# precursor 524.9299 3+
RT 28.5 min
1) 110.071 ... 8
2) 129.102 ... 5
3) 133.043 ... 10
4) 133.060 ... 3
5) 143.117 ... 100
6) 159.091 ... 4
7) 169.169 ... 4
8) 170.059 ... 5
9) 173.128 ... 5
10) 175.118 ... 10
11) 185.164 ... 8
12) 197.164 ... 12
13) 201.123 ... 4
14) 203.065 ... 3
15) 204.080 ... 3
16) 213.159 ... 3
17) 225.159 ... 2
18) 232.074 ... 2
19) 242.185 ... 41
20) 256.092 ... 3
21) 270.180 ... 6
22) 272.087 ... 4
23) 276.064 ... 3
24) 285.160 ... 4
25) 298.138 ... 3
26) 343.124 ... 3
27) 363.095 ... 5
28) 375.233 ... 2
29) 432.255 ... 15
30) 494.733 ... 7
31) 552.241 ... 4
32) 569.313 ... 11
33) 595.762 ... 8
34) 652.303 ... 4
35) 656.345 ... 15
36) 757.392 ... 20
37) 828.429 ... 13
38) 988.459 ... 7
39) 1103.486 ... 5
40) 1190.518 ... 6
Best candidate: unknown
Measured neutral mass: 1571.768 Da

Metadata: Organisms in this study: Mycobacterium tuberculosis and Homo sapiens. The sample: extract: FASP tryptic digest. Digested with trypsin. Fragmentation: HCD; instrument: Q Exactive.